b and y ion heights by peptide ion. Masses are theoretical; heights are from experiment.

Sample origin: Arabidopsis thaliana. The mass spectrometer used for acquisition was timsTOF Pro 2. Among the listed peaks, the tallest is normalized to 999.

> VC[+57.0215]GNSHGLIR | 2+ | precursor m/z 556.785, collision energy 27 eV
458.309[877] [y4]  595.367[831] [y5]  655.262[290] [b6]
796.442[999] [y7]  825.367[656] [b8]  853.464[846] [y8]

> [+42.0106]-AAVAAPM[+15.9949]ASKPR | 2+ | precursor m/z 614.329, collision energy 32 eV
272.172[455] [y2]  284.160[315] [b3]  355.198[439] [b4]
400.267[350] [y3]  426.235[372] [b5]  558.336[293] [y5]
705.371[165] [y6]  802.424[999] [y7]  873.461[541] [y8]
944.498[477] [y9]

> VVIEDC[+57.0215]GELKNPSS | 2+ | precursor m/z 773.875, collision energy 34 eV
312.228[505] [b3]  404.178[510] [y4]  441.271[643] [b4]
532.273[999] [y5]  716.328[319] [b6]  773.350[595] [b7]
774.399[250] [y7]  902.392[69] [b8]  991.451[128] [y9]
1015.477[117] [b9]  1106.478[367] [y10]  1235.521[388] [y11]
1257.614[202] [b11]  1348.605[260] [y12]

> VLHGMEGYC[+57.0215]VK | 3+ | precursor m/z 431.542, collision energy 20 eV
406.212[254] [y3]  407.240[453] [b4]  538.281[492] [b5]
540.734[999] [y9(2+)]  597.276[254] [y10(2+)]  626.297[891] [y5]
724.345[522] [b7]  755.339[584] [y6]  887.408[638] [b8]
943.401[446] [y8]

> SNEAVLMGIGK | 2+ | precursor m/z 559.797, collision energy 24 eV
317.218[945] [y3]  402.162[625] [b4]  501.230[442] [b5]
505.280[544] [y5]  614.314[584] [b6]  618.364[652] [y6]
717.433[999] [y7]  788.470[741] [y8]  802.376[224] [b8]
917.512[415] [y9]  1031.555[292] [y10]

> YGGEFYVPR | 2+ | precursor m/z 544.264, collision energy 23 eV
371.240[688] [y3]  407.156[417] [b4]  534.303[367] [y4]
554.225[552] [b5]  681.372[803] [y5]  810.414[151] [y6]
816.356[517] [b7]  867.436[266] [y7]  924.457[999] [y8]

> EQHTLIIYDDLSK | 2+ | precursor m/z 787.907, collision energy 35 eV
395.167[426] [b3]  496.215[432] [b4]  577.283[426] [y5]
609.299[666] [b5]  722.383[999] [b6]  740.346[537] [y6]
835.467[629] [b7]  853.430[370] [y7]  966.514[154] [y8]
1079.598[814] [y9]  1180.646[185] [y10]

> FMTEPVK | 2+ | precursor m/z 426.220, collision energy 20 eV
343.234[401] [y3]  472.277[623] [y4]  509.206[452] [b4]
573.324[999] [y5]  704.365[630] [y6]